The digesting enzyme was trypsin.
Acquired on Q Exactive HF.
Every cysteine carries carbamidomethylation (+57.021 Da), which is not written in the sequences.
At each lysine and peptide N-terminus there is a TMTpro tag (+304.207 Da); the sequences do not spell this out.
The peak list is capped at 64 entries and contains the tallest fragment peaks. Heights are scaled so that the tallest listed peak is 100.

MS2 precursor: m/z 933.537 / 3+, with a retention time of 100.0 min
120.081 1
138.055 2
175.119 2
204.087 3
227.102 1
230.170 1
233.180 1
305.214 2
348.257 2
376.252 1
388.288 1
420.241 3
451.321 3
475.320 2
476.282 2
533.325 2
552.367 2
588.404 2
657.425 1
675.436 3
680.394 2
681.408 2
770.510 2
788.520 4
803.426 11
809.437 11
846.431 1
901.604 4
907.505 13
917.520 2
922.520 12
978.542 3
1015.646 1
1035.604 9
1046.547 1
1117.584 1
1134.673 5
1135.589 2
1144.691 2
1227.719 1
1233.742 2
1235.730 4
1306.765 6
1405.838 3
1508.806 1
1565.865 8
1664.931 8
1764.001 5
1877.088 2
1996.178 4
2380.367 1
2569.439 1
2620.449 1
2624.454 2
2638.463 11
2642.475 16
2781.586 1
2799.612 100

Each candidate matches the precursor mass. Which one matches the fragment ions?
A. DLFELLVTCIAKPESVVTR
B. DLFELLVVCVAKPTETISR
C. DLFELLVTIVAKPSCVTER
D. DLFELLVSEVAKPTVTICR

Choice B, DLFELLVVCVAKPTETISR.

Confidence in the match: 99%
Peak identities: 922.520 is b5 | 809.437 is b4 | 803.426 is y7 | 1035.604 is b6 | 1565.865 is y11 | 1664.931 is y12 | 1306.765 is y9 | 1134.673 is b7 | 1764.001 is y13 | 1235.730 is y8 | 1996.178 is b12 | 420.241 is b1 | 1405.838 is y10 | 1877.088 is y14 | 1233.742 is b8 | 533.325 is b2 | 175.119 is y1 | 680.394 is b3 | 305.214 is intact tag | 476.282 is y4 | 120.081 is immonium F